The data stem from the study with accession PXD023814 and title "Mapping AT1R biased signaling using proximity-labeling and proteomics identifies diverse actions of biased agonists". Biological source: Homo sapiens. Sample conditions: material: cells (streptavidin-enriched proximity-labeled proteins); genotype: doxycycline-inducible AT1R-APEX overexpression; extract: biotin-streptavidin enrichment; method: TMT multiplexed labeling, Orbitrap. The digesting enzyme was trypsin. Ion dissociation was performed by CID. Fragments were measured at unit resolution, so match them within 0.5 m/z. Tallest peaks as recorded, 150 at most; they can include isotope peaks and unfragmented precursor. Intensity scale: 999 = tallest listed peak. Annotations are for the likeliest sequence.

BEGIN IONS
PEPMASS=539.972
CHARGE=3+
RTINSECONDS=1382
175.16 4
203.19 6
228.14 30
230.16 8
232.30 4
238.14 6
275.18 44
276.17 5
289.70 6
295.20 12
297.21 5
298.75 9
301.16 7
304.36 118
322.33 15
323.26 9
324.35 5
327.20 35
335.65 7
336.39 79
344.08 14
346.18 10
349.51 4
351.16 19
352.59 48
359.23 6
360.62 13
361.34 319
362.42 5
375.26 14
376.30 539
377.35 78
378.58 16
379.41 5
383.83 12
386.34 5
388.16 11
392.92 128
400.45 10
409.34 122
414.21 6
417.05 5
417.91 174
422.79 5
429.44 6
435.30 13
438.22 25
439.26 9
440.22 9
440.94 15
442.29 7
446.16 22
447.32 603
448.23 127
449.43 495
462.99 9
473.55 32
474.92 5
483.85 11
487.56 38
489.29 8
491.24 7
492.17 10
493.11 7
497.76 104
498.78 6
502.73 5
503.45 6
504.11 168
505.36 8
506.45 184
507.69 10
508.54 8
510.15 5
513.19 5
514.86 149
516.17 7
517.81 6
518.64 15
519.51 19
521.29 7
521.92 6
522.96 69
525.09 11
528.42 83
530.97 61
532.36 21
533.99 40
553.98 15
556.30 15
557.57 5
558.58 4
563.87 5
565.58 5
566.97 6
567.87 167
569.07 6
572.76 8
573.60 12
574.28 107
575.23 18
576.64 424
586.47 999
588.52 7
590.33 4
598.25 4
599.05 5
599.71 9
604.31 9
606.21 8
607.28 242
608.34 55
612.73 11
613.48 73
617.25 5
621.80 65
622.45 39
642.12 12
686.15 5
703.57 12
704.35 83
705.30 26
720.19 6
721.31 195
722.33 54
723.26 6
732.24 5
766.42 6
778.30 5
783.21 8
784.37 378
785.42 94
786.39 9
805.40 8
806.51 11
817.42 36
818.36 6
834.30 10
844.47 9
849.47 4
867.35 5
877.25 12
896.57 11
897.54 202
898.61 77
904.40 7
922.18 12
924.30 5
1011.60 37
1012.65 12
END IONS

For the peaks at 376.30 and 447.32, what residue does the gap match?
Delta = 71.02; match: alanine (A) (residue mass 71.04).

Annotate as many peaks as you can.
| m/z | ion |
|---|---|
| 376.30 | y1 +K(tmt) |
| 447.32 | y2 +A |
| 607.28 | y3 +C(cam) |
| 304.36 | y3++ |
| 721.31 | y4 +N |
| 361.34 | y4++ |
| 417.91 | y5++ +L |
| 522.96 | y7++ +PL |
| 574.28 | b3 +(tmt)-ENT |
| 784.37 | b5 +PL |
| 392.92 | b5++ |
| 897.54 | b6 +L |
| 449.43 | b6++ |
| 1011.60 | b7 +N |
| 506.45 | b7++ |
| 586.47 | b8++ +C(cam) |
| 704.35 | y4-NH3 |
| 817.42 | y5-NH3 |
| 497.76 | b7-H2O++ or b7-NH3++ |
| 533.99 | parent-H2O+++ |
| 377.35 | y1 M+1 |
| 448.23 | y2 M+1 |
| 575.23 | b3 M+1 |
| 608.34 | y3 M+1 |
| 705.30 | y4-NH3 M+1 |
| 722.33 | y4 M+1 |
| 785.42 | b5 M+1 |
| 818.36 | y5-NH3 M+1 |
| 898.61 | b6 M+1 |
| 1012.65 | b7 M+1 |

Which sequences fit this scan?
(tmt)-ENTPLLNC(cam)AK(tmt)
ID confidence: 99%
Other candidates: n/a

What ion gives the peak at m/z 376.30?
m/z 376.30 = y1; the last residue (K), charge 1+.